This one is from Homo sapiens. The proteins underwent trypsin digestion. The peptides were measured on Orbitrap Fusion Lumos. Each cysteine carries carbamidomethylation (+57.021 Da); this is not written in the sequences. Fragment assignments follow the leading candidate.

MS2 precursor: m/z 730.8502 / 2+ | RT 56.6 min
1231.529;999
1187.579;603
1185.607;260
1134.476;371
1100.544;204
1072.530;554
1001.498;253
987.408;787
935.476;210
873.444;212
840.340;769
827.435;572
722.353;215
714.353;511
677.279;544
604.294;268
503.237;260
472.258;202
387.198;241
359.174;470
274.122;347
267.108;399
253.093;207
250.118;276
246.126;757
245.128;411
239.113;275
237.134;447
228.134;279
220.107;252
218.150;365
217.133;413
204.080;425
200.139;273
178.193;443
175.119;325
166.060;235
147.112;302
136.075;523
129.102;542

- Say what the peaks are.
  175.119,y1
246.126,a2
274.122,b2
387.198,y3
714.353,y6
827.435,y7
1100.544,y9
1187.579,y10

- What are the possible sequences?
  {"CLSCILAQQPDR": 0.99}
Probably co-isolated: CAPFFYGGCGGNR (2+, m/z 731.80): y7 677.279, y8 840.340, y9 987.408, y10 1134.476, y11 1231.529